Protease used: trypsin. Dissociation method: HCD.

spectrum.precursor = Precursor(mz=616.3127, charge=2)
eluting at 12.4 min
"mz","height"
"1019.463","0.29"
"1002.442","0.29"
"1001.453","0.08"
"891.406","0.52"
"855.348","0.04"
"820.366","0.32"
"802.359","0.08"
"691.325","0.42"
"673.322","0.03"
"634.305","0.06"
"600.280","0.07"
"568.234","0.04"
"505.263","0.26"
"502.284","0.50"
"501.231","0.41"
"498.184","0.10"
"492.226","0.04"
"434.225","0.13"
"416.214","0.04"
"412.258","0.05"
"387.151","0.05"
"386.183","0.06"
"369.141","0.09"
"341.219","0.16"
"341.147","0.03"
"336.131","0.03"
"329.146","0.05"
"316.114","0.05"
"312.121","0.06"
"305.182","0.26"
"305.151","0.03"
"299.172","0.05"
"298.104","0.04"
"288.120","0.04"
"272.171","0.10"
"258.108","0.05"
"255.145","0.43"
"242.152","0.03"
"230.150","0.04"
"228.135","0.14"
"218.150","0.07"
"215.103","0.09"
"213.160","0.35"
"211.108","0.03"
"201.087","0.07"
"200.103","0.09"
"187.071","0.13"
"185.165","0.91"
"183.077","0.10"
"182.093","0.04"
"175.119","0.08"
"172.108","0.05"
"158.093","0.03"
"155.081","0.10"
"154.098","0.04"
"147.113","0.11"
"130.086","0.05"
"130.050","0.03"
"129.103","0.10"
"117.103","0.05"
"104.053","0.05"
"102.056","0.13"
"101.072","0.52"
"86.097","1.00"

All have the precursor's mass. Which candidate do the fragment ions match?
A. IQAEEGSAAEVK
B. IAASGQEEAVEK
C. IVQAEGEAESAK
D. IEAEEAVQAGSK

Candidate C. Matching b and y ions: 2 for A, 1 for B, 13 for C and 1 for D.

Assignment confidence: confident
Assignments:
y1 147.113
y2 218.150
y3 305.182
y4 434.225
y5 505.263
y6 634.305
y7 691.325
y8 820.366
y9 891.406
y10 1019.463
b2 213.160
b3 341.219
b4 412.258
y1-H2O 129.103
y1-NH3 130.086
y4-H2O 416.214
y7-H2O 673.322
y8-H2O 802.359
y10-H2O 1001.453
y10-NH3 1002.442
y10-H2O 2+ 501.231
a2 185.165
internal QA-CO 172.108
internal AE-H2O 183.077
internal EG 187.071
internal QA 200.103
internal AE 201.087
internal VQ 228.135
internal AEG 258.108
internal AES 288.120
internal EGE-H2O 298.104
internal VQA 299.172
internal EGE 316.114
internal QAE 329.146
internal AEGE 387.151
immonium L/I 86.097
immonium Q 101.072
immonium E 102.056